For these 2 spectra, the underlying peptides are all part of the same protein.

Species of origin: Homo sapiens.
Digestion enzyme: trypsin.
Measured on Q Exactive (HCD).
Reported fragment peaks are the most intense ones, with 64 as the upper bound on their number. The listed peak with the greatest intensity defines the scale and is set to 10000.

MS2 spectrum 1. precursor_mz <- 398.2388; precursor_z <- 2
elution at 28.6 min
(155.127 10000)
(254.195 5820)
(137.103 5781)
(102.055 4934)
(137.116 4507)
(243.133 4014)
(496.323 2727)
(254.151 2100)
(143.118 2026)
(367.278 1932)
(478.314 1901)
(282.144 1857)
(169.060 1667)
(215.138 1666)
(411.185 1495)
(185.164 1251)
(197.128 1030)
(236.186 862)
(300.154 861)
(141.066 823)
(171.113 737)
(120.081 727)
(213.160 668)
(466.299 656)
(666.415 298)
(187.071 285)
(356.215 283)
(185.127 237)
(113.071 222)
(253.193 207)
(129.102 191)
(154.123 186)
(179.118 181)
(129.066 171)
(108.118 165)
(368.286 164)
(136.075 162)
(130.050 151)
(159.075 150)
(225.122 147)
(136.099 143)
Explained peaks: y1 at 155.127, y2 at 254.195, y3 at 367.278, y4 at 496.323, b2 at 187.071, b3 at 300.154, y1-H2O at 137.116, y2-H2O at 236.186, y4-H2O at 478.314, b2-H2O at 169.060, b3-H2O at 282.144, b4-H2O at 411.185, a1 at 102.055, a2 at 159.075, internal-GL-CO at 143.118, internal-GL at 171.113, internal-IV-CO at 185.164, internal-IV at 213.160, internal-LE-CO at 215.138, internal-LE-H2O at 225.122, internal-LE at 243.133, internal-LEI at 356.215
Candidate peptides:
* EGLEIVK[Label:13C(6)15N(2)] | 99%

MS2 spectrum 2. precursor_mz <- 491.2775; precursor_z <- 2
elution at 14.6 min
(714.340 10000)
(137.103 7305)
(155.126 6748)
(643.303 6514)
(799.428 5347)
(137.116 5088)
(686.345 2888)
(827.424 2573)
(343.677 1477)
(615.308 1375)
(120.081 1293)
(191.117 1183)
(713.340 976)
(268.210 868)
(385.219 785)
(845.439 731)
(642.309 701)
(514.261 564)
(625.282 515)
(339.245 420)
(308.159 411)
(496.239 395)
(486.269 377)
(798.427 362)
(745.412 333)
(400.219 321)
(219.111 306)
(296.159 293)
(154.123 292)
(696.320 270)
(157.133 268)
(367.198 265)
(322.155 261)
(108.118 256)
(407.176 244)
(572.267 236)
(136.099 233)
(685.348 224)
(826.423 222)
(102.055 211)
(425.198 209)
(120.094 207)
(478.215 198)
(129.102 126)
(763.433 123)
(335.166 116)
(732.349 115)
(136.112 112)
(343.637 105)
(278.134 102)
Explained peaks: y1 at 155.126, y2 at 268.210, y3 at 339.245, y6 at 763.433, b2 at 219.111, b3 at 385.219, b4 at 514.261, b5 at 643.303, b5^2+ at 322.155, b6 at 714.340, b7 at 827.424, y1-H2O at 137.116, a2 at 191.117, a4 at 486.269, a5 at 615.308, a6 at 686.345, a7 at 799.428, internal-R[Label:13C(6)15N(4)]E at 296.159, internal-R[Label:13C(6)15N(4)]EE at 425.198, internal-R[Label:13C(6)15N(4)]EEA at 496.239, internal-FR[Label:13C(6)15N(4)]EE at 572.267, E immonium at 102.055, F immonium at 120.081
Candidate peptides:
* AFR[Label:13C(6)15N(4)]EEAIK[Label:13C(6)15N(2)] | 99%

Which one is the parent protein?
X-ray repair cross-complementing protein 5 (XRCC5, P13010).

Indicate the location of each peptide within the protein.
EGLEIVK (203-209), AFREEAIK (641-648).

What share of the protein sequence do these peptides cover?
Residues covered: 15; residues in the protein: 732; coverage: 2%.